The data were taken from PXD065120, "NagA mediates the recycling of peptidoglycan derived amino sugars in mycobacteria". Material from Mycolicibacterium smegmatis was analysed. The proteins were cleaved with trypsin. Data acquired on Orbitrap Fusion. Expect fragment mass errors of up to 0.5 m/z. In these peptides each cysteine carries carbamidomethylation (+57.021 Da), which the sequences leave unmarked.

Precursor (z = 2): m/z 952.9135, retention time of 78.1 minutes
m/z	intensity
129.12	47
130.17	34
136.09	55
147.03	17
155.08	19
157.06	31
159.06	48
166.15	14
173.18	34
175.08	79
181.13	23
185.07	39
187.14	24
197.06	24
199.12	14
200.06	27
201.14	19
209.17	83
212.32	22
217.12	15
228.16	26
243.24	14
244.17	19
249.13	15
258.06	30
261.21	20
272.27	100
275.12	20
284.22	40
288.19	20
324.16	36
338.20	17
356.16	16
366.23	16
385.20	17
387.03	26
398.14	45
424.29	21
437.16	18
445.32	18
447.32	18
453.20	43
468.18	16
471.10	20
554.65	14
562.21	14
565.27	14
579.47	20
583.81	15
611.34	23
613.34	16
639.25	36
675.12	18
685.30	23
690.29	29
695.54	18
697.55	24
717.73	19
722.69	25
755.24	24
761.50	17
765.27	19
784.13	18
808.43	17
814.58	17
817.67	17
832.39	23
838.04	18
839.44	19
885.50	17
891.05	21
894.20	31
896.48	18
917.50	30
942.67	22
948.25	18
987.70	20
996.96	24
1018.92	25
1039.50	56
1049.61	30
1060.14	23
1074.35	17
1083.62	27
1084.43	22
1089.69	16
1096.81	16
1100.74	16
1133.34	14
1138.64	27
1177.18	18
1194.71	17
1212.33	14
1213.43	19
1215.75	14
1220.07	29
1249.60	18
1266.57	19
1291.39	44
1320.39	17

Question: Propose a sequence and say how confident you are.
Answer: AHDEWQVSFDEWAER
Match probability: 99%
Competing matches: none found

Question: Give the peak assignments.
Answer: 157.06 [y1-H2O], 159.06 [imm(W)], 175.08 [y1], 181.13 [a2], 209.17 [b2], 324.16 [b3], 453.20 [b4], 611.34 [a5], 639.25 [b5], 690.29 [y5], 917.50 [y14(2+)], 1039.50 [y8], 1138.64 [y9], 1249.60 [y10-NH3], 1266.57 [y10]

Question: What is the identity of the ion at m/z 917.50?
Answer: The m/z 917.50 peak is y14(2+), meaning the last 14 residues (HDEWQVSFDEWAER), charge 2+.

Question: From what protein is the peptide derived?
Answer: Transketolase (tkt, A0QWY0), residues 327 to 341.

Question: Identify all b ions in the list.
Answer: b2, b3, b4 and b5.